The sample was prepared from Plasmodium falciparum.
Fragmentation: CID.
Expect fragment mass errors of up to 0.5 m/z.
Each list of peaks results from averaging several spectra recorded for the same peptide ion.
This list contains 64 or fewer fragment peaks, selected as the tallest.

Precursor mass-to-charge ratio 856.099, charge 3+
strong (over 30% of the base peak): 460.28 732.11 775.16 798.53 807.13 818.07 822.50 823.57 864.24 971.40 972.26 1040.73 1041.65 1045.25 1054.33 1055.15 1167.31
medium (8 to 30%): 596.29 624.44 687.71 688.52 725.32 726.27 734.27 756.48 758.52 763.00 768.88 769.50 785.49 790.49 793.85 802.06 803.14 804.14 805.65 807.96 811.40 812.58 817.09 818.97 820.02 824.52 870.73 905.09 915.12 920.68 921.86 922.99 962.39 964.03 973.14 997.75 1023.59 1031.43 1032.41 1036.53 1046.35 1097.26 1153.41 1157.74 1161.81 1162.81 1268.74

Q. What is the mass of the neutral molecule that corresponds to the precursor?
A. 2565.275 Da, which is the difference m/z − 1.00728 multiplied by 3.

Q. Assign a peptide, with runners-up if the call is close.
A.
  LMELHTDPKEESGKNVNALPESK (99%)

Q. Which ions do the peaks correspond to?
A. 1040.73 y19(2+), 822.50 b7-H2O, 972.26 y18(2+), 864.24 y16(2+), 1054.33 b19(2+), 798.53 b14(2+), 460.28 y4, 1167.31 b21(2+), 1045.25 b19-H2O(2+), 732.11 y20(3+), 971.40 y9, 775.16 y21(3+), 1097.26 y20(2+), 1161.81 y21(2+), 624.44 b5, 921.86 y17(2+), 758.52 y7, 905.09 b16(2+), 725.32 b6, 962.39 b17(2+), 997.75 b18(2+), 734.27 b13(2+)

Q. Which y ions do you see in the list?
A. y4, y7, y9, y16, y17, y18, y19, y20 and y21.

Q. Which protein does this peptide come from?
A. Small ribosomal subunit protein eS1 (RPS3A, O97313), residues 228 to 250.

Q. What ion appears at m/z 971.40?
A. The identity of the m/z 971.40 peak is y9: the last 9 residues (NVNALPESK), charge 1+.

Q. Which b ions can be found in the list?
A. b5, b6, b13, b14, b16, b17, b18, b19 and b21.